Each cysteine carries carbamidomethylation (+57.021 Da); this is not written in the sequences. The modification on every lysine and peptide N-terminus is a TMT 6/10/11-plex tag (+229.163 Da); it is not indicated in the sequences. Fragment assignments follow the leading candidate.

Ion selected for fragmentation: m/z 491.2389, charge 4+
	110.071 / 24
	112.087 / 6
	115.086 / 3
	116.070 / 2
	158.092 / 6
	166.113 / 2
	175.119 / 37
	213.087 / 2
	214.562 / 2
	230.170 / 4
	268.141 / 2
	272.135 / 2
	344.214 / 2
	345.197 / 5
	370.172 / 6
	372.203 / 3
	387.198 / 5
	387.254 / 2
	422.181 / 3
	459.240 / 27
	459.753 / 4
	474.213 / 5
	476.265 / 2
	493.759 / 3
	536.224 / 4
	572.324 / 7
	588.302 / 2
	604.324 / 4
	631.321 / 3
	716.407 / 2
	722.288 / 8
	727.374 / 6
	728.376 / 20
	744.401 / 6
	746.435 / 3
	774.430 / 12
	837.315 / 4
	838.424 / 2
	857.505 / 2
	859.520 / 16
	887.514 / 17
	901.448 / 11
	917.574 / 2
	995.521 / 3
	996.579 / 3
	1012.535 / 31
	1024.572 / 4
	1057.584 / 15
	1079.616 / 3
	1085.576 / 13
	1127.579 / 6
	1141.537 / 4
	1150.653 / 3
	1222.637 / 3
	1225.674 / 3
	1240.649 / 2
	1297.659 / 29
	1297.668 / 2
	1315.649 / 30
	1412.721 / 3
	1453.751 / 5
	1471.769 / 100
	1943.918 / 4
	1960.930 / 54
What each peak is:
| m/z | ion |
|---|---|
| 175.119 | y1 +R |
| 422.181 | y3 +SC |
| 536.224 | y4 +N |
| 722.288 | y6 +GE |
| 837.315 | y7 +D |
| 774.430 | b5 |
| 887.514 | b6 +L |
| 1024.572 | b7 +H |
| 1240.649 | b9 +TD |
| 1297.668 | b10 +G |
| 158.092 | y1-NH3 |
| 1222.637 | b9-H2O |
| 746.435 | a5 |
| 859.520 | a6 |
| 996.579 | a7 |
| 110.071 | H immonium |
| 112.087 | R-NH3 immonium |
| 230.170 | whole tag |
Best candidate: RAETSLHTDGENSCR
Est. probability: 99%
Modifications: only the fixed ones
Chemical formula: C74[13C]4H129N26[15N]O30S
Monoisotopic mass: 1960.9224 Da
Precursor mass error: +2.1 ppm
Backbone bonds with an ion: 9 of 14
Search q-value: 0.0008
From protein: Xylosyltransferase 1 (XYLT1, Q86Y38)
Protein positions: 662-676
Observed mass: 1960.926 Da
Residues whose order the peaks leave open: R1-S5, S13-C14

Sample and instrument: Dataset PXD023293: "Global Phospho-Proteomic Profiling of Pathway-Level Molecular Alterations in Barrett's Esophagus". The biological source of the sample is Homo sapiens. Experimental condition: material: esophageal biopsy; multiplexed: Barrett's esophagus, paired adjacent normal and non-Barrett's control biopsies. The protein sample was treated with trypsin for digestion. Instrument | Q Exactive HF-X. The peak lists were processed by MaxQuant, which moves fragments of known charge to their 1+ m/z.